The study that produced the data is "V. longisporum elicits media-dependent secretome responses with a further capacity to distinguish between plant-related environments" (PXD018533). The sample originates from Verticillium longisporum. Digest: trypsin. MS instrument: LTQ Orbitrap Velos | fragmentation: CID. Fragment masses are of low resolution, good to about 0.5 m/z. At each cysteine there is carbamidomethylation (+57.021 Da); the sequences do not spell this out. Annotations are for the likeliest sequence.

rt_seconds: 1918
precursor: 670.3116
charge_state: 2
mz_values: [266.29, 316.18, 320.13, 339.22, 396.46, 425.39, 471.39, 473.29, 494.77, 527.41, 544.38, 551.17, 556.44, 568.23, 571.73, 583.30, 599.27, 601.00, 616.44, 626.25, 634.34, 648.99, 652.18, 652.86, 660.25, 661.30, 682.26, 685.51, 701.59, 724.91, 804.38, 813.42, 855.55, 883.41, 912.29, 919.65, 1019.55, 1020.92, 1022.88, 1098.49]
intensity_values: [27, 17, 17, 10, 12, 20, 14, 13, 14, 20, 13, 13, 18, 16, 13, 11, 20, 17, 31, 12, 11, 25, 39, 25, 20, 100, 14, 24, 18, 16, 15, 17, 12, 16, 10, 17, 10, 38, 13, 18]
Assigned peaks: 661.30: precursor-H2O++ | 1020.92: b9+ | 685.51: b6+ | 1098.49: y10+ | 556.44: b5+ | 320.13: y3+ | 919.65: b8+ | 471.39: a4+ | 912.29: y9+
Proposed sequence: KIWAGEYATGDE
Chance of being right: 99%
Formula: C60H86N14O21; Theoretical neutral mass: 1338.6092 Da; Backbone bonds with an ion: 6 of 11; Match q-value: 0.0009